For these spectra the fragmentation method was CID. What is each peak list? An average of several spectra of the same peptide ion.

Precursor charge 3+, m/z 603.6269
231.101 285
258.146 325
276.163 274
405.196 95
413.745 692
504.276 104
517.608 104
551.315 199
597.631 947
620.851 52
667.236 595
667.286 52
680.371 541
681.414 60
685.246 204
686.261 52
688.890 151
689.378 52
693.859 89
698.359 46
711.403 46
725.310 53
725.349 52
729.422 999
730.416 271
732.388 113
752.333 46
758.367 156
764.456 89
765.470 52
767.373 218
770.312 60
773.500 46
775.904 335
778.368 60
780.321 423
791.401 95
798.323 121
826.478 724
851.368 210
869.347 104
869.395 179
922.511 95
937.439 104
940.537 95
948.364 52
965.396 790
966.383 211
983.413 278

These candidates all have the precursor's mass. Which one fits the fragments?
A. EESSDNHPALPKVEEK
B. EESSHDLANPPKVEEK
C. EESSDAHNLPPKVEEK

EESSHDLANPPKVEEK, labeled B. In terms of matched b and y ions, the counts are 8 for A, 15 for B and 11 for C.

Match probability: 0.99
Assigned peaks: a(2) 231.101 | y(2)-H2O 258.146 | y(2) 276.163 | y(3) 405.196 | y(7)++ 413.745 | y(4) 504.276 | y(14)+++ 517.608 | prec-H2O+++ 597.631 | b(6)-H2O 667.236 | y(12)-NH3++ 680.371 | b(6) 685.246 | b(6) 13C 686.261 | y(12)++ 688.890 | b(13)-H2O++ 693.859 | y(6)-H2O 711.403 | y(6) 729.422 | y(6) 13C 730.416 | y(13)++ 732.388 | b(14)-H2O++ 758.367 | b(14)++ 767.373 | y(14)++ 775.904 | b(7)-H2O 780.321 | b(7) 798.323 | y(7) 826.478 | b(8)-H2O 851.368 | b(8) 869.347 | y(8)-H2O 922.511 | y(8) 940.537 | b(9)-H2O 965.396 | b(9)-NH3 966.383 | b(9) 983.413